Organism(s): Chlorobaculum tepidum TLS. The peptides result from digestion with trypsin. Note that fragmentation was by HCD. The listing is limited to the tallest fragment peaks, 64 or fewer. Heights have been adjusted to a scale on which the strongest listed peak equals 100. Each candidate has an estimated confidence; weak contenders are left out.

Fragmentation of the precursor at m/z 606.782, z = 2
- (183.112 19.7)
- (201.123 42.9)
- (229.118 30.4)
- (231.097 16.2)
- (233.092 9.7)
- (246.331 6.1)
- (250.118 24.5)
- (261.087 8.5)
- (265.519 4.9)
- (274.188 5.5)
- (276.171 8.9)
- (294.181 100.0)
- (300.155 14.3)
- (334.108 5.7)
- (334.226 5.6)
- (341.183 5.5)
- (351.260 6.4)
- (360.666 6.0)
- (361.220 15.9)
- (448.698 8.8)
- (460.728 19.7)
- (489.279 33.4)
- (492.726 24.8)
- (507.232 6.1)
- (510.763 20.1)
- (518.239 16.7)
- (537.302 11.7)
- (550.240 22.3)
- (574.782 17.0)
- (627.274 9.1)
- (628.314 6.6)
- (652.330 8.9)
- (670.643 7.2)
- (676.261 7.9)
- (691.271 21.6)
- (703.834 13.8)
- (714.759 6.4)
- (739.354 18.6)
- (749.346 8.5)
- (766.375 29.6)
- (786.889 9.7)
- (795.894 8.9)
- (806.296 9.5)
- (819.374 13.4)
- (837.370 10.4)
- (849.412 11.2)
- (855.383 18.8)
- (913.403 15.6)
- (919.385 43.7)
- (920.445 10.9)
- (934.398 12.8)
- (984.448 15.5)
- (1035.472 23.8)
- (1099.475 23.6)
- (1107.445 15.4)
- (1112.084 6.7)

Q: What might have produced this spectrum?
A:
* IDAM(ox)NDKDFK	confident

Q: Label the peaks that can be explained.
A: 294.181: y2 +FK, 537.302: y4 +KD, 652.330: y5 +D, 766.375: y6 +N, 913.403: y7 +M(ox), 984.448: y8 +A, 492.726: y8 2+, 1099.475: y9 +D, 550.240: y9 2+, 229.118: b2 +ID, 300.155: b3 +A, 676.261: b6 +M(ox)ND, 919.385: b8 +KD, 276.171: y2-H2O, 749.346: y6-NH3, 849.412: y7-CH4SO, 448.698: y7-NH3 2+, 920.445: y8-CH4SO, 460.728: y8-CH4SO 2+, 1035.472: y9-CH4SO, 518.239: y9-CH4SO 2+, 855.383: b8-CH4SO, 201.123: a2, 574.782: p-CH4SO 2+, 334.108: int(DAM(ox))

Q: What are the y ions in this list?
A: y2, y4, y5, y6, y7, y8 and y9.

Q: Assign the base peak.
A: The peak at m/z 294.181 is the ion y2, which here means the last 2 residues (FK), charge 1+.